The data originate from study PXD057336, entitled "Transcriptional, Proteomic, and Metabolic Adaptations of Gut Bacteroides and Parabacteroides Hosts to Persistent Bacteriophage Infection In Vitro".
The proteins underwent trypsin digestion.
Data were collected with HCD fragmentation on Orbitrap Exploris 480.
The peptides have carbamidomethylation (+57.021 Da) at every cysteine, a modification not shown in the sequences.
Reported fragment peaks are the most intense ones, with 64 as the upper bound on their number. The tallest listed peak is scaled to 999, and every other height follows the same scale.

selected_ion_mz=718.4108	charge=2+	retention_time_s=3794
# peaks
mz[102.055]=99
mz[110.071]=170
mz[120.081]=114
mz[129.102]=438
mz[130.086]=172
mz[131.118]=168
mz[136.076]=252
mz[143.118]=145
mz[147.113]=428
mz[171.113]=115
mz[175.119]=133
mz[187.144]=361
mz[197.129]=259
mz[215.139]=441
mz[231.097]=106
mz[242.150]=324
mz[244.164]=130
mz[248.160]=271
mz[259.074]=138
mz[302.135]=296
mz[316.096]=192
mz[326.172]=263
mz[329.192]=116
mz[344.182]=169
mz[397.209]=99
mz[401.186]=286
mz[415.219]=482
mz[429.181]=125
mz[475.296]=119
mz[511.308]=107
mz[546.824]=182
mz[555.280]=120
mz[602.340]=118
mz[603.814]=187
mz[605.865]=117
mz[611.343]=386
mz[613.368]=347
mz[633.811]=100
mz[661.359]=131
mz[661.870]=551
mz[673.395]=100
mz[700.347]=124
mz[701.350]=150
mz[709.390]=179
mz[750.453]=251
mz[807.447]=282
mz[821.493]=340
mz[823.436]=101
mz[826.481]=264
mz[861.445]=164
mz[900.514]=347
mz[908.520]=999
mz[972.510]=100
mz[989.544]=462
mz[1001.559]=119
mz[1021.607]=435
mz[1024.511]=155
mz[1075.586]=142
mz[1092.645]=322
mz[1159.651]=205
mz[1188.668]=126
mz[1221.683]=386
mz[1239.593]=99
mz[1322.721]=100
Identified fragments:
147.113	y1+ +K
248.160	y2+ +T
750.453	y6+
821.493	y7+ +A
908.520	y8+ +S
1021.607	y9+ +L
511.308	y9++
1092.645	y10+ +A
546.824	y10++
1221.683	y11+ +E
611.343	y11++
1322.721	y12+ +T
661.870	y12++
215.139	b2+ +IT
344.182	b3+ +E
415.219	b4+ +A
1075.586	b10+
1188.668	b11+ +I
129.102	y1-H2O+
130.086	y1-NH3+
602.340	y11-H2O++
197.129	b2-H2O+
326.172	b3-H2O+
397.209	b4-H2O+
187.144	a2+
231.097	TE internal
302.135	TEA internal
102.055	E immonium
120.081	F immonium
Call: ITEALSAFKNITK (0.99)
Formula: C65H110N16O20
Monoisotopic mass: 1434.8082 Da
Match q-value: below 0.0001
Observed mass: 1434.807 Da
Order taken from the database: F8-N10